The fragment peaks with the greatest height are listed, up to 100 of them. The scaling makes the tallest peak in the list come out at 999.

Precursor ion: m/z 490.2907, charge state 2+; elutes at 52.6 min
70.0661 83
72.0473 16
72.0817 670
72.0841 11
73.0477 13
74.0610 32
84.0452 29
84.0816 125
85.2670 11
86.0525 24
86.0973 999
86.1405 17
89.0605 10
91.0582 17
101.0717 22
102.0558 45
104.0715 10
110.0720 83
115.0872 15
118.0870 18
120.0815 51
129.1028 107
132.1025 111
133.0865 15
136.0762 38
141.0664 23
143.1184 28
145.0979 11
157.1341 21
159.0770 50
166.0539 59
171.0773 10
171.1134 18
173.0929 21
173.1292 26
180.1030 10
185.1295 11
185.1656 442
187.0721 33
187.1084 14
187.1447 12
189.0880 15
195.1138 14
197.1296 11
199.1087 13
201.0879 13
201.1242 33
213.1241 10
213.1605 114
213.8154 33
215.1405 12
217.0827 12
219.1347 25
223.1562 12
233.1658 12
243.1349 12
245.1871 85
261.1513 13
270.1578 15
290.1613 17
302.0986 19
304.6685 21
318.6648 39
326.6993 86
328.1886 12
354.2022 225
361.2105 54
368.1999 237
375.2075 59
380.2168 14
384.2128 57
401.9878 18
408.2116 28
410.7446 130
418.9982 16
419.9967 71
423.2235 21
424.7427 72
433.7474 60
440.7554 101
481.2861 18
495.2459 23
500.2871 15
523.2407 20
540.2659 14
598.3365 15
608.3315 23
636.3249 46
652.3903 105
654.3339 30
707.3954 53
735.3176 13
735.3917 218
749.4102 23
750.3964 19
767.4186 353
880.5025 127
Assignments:
72.0817 imm(V)
86.0973 imm(L/I)
110.0720 imm(H)
132.1025 y1
185.1656 a2
213.1605 b2
245.1871 y2
326.6993 y6 2+
328.1886 b3
368.1999 b7 2+
375.2075 y7-H2O 2+
384.2128 y7 2+
408.2116 internal GRGH
424.7427 b8 2+
440.7554 y8 2+
481.2861 parent-H2O 2+
598.3365 b6
652.3903 y6
707.3954 a7
735.3917 b7
749.4102 y7-H2O
750.3964 y7-NH3
767.4186 y7
880.5025 y8
Putative IDs:
  VLDGRGHLL (confident)
Elemental formula: C43H74N14O12 | Mass error: +5.9 ppm | Precursor neutral mass: 978.567 Da | Residues whose order the peaks leave open: G4-G6

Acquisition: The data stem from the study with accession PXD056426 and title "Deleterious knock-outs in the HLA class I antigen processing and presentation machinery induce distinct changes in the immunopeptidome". Sample source (organism): Homo sapiens. Recorded for this sample: strain: HAP1; material: cultured cells; extract: HLA class I immunopeptides (W6/32 immunoprecipitation). No protease was added before measurement. MS2 spectra: HCD, acquired on Q Exactive HF.